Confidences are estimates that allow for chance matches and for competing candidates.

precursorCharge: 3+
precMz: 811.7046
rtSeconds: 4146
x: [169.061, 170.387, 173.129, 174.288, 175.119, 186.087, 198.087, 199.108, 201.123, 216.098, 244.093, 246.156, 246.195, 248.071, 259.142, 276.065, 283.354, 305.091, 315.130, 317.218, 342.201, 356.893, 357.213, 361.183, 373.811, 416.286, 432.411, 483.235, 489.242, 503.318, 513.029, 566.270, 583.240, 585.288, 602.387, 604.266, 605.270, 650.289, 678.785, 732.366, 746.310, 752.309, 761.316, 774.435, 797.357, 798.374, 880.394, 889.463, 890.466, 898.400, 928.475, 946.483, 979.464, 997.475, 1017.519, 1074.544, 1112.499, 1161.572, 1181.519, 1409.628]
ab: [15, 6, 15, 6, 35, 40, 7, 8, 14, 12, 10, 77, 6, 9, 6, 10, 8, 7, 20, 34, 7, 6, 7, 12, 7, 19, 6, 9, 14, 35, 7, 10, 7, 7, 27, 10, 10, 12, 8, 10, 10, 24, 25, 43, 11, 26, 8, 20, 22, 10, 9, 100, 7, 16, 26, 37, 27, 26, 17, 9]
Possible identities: {"ANEPTHFTVDC(+57.02)SGAGDGDVSVGIK": "almost certain"}
Modified residues: carbamidomethylation on C11; Formula: C101H157N29O39S; Theoretical neutral mass: 2432.0914 Da; Precursor error: +0.2 ppm; Bonds covered: 17 of 23; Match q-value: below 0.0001; Stretches of unproven order: A1-N2, P4-H6, G17-D18, G22-K24
Peaks accounted for:
946.483 → y10
774.435 → y8
186.087 → b2
1074.544 → y12
503.318 → y5
317.218 → y3
1112.499 → b10
602.387 → y6
1017.519 → y11
1161.572 → y13
890.466 → y9 M+1
889.463 → y9
315.130 → b3
416.286 → y4
997.475 → b9
173.129 → int(TV-CO)
169.061 → b2-NH3
201.123 → int(TV)
216.098 → int(SGA)
650.289 → b6
797.357 → b7
276.065 → int(DC(+57.02))
898.400 → b8
244.093 → int(NE)
248.071 → int(C(+57.02)S)
928.475 → y10-H2O
483.235 → int(PTHF)
880.394 → b8-H2O
199.108 → int(PT)
198.087 → int(SGA-H2O)
979.464 → b9-H2O
305.091 → int(C(+57.02)SG)
357.213 → int(SVGI)

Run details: Sample organism: Dicentrarchus labrax. European seabass juveniles were fed plant-based diets with four dietary methionine levels (0.77%, 1%, 1.36% and 1.66% w/w; 1% is the reference diet) for 85 days in triplicate tanks. Liver proteomes of three fish per tank (nine per diet) were compared by label-free shotgun proteomics to assess the hepatic response to methionine supplementation. Sample details: material: liver; time: 85 days of feeding. Peptides were produced with trypsin as the protease. Run on Q Exactive.